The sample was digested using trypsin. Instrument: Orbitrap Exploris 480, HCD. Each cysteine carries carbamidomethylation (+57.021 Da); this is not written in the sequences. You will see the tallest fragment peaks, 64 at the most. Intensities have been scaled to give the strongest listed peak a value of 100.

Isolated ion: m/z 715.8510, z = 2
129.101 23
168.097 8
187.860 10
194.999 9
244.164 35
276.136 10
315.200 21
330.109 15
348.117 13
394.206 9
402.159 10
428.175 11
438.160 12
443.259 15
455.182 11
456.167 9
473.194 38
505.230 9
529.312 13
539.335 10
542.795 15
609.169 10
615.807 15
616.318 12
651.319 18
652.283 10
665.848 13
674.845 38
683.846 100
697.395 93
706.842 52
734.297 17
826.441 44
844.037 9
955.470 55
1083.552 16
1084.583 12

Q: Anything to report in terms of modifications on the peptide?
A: Affirmative: oxidation on M3.

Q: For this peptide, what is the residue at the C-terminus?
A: R (arginine).

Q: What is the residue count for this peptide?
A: It has 13 residues.

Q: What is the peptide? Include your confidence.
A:
1) EAM[Oxidation]KEEPAPVGTR (99%)

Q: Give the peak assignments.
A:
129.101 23 ?
168.097 8 ?
187.860 10 ?
194.999 9 ?
244.164 35 ?
276.136 10 int(M[Oxidation]K)
315.200 21 ?
330.109 15 b3-H2O
348.117 13 b3
394.206 9 ?
402.159 10 ?
428.175 11 ?
438.160 12 ?
443.259 15 ?
455.182 11 ?
456.167 9 ?
473.194 38 ?
505.230 9 ?
529.312 13 y5
539.335 10 ?
542.795 15 ?
609.169 10 ?
615.807 15 y11^2+
616.318 12 ?
651.319 18 y12^2+
652.283 10 ?
665.848 13 ?
674.845 38 ?
683.846 100 precursor-CH4SO^2+
697.395 93 y7
706.842 52 precursor-H2O^2+
734.297 17 b6
826.441 44 y8
844.037 9 ?
955.470 55 y9
1083.552 16 y10
1084.583 12 ?

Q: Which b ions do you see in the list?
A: b3 and b6.

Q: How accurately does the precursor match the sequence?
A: Theoretical m/z = 715.8508, thus error = +0.2 ppm.

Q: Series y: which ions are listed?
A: y5, y7, y8, y9, y10, y11 and y12.